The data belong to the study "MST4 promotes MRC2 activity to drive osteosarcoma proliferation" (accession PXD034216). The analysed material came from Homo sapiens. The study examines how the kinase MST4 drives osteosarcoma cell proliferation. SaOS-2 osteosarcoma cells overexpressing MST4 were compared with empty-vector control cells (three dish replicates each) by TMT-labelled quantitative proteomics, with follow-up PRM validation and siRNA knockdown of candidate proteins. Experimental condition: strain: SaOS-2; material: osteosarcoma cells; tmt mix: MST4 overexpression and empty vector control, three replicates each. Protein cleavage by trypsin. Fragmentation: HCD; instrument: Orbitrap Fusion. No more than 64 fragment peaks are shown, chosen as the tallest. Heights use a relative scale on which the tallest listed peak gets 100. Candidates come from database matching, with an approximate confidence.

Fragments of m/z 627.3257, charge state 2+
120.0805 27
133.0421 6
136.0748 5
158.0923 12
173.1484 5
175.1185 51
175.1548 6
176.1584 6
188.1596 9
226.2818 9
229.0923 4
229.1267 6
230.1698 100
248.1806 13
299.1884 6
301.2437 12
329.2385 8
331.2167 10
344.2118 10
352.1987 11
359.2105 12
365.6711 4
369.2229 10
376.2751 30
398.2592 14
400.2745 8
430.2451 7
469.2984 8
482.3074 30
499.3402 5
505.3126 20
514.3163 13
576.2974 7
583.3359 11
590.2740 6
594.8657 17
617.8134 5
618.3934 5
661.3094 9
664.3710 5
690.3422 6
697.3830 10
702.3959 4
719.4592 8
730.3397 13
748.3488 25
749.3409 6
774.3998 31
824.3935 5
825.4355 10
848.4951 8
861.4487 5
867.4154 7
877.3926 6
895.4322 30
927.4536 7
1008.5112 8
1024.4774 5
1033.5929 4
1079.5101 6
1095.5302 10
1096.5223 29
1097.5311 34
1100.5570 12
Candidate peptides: {"(+229.16)-EAC(+57.02)ASFLAR": 0.99}
Formula: C51[13C]4H89N14[15N]O16S
Monoisotopic mass: 1252.6437 Da
Mass error: -5.5 ppm
Measured neutral mass: 1252.637 Da
Ion assignments:
mz,ion
230.1698,tag ion
175.1185,y1
895.4322,b6
120.0805,imm(F)
748.3488,b5
730.3397,b5-H2O
359.2105,b1
158.0923,y1-NH3
331.2167,a1
661.3094,b4
1008.5112,b7
430.2451,b2
867.4154,a6
590.2740,b3
1079.5101,b8
133.0421,imm(C(cam))
877.3926,b6-H2O
229.1267,y2-NH3
824.3935,y7
664.3710,y6